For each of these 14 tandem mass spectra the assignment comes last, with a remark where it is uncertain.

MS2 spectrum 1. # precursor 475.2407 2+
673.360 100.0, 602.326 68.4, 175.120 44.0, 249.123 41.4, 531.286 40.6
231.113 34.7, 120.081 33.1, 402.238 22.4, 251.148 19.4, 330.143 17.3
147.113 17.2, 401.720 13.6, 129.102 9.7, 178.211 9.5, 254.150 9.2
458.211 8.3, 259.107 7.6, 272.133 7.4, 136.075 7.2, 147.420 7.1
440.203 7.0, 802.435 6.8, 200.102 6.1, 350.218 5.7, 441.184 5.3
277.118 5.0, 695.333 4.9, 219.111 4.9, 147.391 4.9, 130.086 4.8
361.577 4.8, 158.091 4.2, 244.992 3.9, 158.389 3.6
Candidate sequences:
* EFAAENIR: 90%
Fragment annotation: 120.081 is immonium F; 158.091 is y1-NH3; 175.120 is y1; 219.111 is int(FA); 249.123 is a2; 259.107 is b2-H2O; 277.118 is b2; 330.143 is b3-H2O; 401.720 is y7-H2O++; 402.238 is y3; 531.286 is y4; 602.326 is y5; 673.360 is y6

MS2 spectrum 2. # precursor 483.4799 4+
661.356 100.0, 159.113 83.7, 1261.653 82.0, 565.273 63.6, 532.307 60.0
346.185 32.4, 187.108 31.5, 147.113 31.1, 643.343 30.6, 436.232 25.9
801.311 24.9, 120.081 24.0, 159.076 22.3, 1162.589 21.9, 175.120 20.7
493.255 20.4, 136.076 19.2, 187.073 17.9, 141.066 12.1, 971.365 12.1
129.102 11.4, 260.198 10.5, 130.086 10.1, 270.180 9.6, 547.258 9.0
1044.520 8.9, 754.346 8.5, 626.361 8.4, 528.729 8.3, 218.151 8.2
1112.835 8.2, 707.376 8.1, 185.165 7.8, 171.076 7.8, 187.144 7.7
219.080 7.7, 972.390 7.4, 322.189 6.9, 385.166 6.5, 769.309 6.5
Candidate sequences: not identified

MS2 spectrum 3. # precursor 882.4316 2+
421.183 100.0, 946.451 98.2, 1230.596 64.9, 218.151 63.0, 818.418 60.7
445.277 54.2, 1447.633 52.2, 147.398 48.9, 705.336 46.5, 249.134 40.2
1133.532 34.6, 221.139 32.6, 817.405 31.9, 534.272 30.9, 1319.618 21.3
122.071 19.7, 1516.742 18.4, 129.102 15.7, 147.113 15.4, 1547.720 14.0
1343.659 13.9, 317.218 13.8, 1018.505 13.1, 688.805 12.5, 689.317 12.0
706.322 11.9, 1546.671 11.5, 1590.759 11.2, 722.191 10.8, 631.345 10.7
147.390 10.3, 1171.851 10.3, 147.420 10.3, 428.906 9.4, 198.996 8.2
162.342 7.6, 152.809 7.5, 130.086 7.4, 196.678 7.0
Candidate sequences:
* MVPAPHPSGQDILC[Carbamidomethyl]NK: 55%
Fragment annotation: 129.102 is y1-H2O; 130.086 is y1-NH3; 147.113 is y1; 421.183 is y3; 534.272 is y4; 817.405 is b8; 1230.596 is b12; 1343.659 is b13; 1516.742 is y14-NH3

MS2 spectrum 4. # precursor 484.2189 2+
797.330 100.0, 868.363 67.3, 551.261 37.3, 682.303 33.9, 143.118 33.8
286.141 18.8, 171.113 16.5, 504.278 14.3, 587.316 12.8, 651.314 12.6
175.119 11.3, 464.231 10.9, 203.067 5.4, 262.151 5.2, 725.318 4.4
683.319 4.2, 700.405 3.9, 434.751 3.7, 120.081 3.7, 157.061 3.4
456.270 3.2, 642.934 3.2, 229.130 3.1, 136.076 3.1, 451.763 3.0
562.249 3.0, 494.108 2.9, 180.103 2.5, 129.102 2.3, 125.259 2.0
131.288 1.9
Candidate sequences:
* VADMSSMAR: 95%
Fragment annotation: 143.118 is a2; 171.113 is b2; 175.119 is y1; 229.130 is y2-NH3; 286.141 is b3; 464.231 is y4; 551.261 is y5; 682.303 is y6; 797.330 is y7; 868.363 is y8

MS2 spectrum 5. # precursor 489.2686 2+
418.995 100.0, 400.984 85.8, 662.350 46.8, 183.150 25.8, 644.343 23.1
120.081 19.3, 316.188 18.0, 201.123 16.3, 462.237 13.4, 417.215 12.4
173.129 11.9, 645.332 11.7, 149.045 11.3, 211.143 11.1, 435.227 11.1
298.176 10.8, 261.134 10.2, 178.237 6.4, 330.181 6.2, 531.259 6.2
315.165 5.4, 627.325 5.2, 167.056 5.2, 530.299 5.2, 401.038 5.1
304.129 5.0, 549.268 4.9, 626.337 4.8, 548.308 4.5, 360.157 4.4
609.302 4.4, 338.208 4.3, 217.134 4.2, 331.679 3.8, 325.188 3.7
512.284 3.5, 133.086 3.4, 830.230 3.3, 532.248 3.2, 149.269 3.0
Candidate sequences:
* LSFSLNPLS: 80%
Fragment annotation: 120.081 is immonium F; 173.129 is a2; 201.123 is b2; 298.176 is y3-H2O; 315.165 is int(SLN); 316.188 is y3; 325.188 is int(LNP); 330.181 is b3-H2O; 417.215 is b4-H2O; 435.227 is b4; 462.237 is int(FSLN); 530.299 is b5-H2O; 548.308 is b5; 644.343 is b6-H2O; 645.332 is b6-NH3; 662.350 is b6

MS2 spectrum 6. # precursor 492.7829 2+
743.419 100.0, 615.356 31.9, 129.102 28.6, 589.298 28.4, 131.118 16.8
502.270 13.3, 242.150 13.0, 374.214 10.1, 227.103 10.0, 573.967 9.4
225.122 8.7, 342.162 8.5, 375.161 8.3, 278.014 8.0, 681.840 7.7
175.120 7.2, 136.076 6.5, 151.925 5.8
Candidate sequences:
* LQQLQAQR: 95%
Fragment annotation: 175.120 is y1; 225.122 is b2-NH3; 242.150 is b2; 374.214 is y3; 502.270 is y4; 615.356 is y5; 743.419 is y6

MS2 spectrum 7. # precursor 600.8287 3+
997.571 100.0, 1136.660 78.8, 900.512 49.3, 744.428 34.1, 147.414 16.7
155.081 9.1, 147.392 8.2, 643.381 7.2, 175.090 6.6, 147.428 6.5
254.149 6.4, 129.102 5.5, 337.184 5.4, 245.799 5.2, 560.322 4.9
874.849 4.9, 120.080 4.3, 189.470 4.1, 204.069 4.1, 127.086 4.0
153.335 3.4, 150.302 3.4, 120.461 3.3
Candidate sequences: unassigned

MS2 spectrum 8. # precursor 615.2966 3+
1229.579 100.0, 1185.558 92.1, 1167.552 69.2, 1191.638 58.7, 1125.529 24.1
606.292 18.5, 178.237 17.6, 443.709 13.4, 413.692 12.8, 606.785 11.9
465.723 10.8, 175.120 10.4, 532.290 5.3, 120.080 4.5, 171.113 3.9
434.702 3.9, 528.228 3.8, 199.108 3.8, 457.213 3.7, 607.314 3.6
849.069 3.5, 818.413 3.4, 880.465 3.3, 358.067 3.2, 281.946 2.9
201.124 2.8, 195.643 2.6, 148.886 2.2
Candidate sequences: no reliable match

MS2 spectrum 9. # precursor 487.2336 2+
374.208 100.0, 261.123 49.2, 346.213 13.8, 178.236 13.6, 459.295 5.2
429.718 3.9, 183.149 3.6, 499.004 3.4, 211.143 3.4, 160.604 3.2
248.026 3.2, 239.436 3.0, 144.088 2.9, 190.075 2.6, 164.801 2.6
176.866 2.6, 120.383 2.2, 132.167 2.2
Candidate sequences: no peptide assigned

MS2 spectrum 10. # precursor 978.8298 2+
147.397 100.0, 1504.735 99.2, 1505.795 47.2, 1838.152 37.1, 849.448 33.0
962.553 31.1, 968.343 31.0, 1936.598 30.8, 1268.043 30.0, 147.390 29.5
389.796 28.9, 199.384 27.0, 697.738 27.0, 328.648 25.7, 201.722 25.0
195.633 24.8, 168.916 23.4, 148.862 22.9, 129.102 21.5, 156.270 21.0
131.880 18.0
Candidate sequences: unidentified

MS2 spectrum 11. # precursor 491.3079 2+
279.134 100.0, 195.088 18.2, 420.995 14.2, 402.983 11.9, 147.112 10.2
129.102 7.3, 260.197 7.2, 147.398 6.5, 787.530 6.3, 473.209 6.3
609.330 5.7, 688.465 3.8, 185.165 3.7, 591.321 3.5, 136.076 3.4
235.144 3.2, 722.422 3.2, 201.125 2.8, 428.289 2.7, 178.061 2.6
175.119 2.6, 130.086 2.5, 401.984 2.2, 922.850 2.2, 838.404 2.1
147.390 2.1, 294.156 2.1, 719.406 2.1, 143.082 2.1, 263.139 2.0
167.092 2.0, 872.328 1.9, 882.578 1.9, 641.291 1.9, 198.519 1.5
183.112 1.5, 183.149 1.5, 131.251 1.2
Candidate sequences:
* GHVTTLILK: 85%
Fragment annotation: 129.102 is y1-H2O; 130.086 is y1-NH3; 147.112 is y1; 167.092 is a2; 195.088 is b2; 260.197 is y2; 294.156 is b3; 591.321 is b6-H2O; 609.330 is b6; 688.465 is y6; 722.422 is b7; 787.530 is y7

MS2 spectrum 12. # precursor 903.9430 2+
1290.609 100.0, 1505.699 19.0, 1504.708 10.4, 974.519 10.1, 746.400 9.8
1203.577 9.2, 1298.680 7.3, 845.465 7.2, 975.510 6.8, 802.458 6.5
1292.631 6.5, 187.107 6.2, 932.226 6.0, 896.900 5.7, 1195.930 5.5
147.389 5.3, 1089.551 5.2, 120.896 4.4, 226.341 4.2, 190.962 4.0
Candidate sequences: unidentified

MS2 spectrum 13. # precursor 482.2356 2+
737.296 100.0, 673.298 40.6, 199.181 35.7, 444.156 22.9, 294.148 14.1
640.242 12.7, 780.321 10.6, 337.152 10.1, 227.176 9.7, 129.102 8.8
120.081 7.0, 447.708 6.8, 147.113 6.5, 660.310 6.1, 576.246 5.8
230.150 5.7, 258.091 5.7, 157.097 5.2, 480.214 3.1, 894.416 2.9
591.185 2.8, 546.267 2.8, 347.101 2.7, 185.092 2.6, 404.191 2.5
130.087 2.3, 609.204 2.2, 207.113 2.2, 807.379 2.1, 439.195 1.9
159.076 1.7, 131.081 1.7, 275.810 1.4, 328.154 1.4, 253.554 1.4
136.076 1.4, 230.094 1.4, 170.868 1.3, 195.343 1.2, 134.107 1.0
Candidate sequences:
* ILPC[Carbamidomethyl]ADM[Oxidation]K: 90%
Fragment annotation: 129.102 is y1-H2O; 130.087 is y1-NH3; 147.113 is y1; 199.181 is a2; 227.176 is b2; 230.094 is int(PC[Carbamidomethyl]-CO); 230.150 is y2-CH4SO; 258.091 is int(PC[Carbamidomethyl]); 294.148 is y2; 347.101 is int(C[Carbamidomethyl]AD); 444.156 is int(PC[Carbamidomethyl]AD); 480.214 is y4; 576.246 is y5-CH4SO; 640.242 is y5; 673.298 is y6-CH4SO; 737.296 is y6

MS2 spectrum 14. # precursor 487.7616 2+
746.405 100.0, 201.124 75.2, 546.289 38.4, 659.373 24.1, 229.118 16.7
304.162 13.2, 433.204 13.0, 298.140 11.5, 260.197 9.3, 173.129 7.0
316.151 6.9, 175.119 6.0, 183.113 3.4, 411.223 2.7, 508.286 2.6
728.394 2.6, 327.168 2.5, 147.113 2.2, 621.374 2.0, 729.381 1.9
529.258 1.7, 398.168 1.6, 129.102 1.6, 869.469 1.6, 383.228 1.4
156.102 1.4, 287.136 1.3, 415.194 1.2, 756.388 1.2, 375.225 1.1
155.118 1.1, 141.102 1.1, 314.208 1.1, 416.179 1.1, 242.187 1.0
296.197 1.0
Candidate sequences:
* DLSLLEER: 98%
Fragment annotation: 175.119 is y1; 201.124 is a2; 229.118 is b2; 287.136 is y2-NH3; 296.197 is int(LSL-H2O); 298.140 is b3-H2O; 304.162 is y2; 314.208 is int(LSL); 316.151 is b3; 411.223 is b4-H2O; 415.194 is y3-H2O; 416.179 is y3-NH3; 433.204 is y3; 529.258 is y4-NH3; 546.289 is y4; 659.373 is y5; 728.394 is y6-H2O; 729.381 is y6-NH3; 746.405 is y6

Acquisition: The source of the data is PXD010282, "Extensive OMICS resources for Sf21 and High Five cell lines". Species in the dataset: Spodoptera frugiperda and Trichoplusia ni. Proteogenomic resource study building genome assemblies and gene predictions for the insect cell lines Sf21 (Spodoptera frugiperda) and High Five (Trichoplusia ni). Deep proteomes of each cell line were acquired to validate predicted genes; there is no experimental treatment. Digestion enzyme: trypsin. Where isotope peaks gave a fragment's charge, it was converted to its singly charged m/z.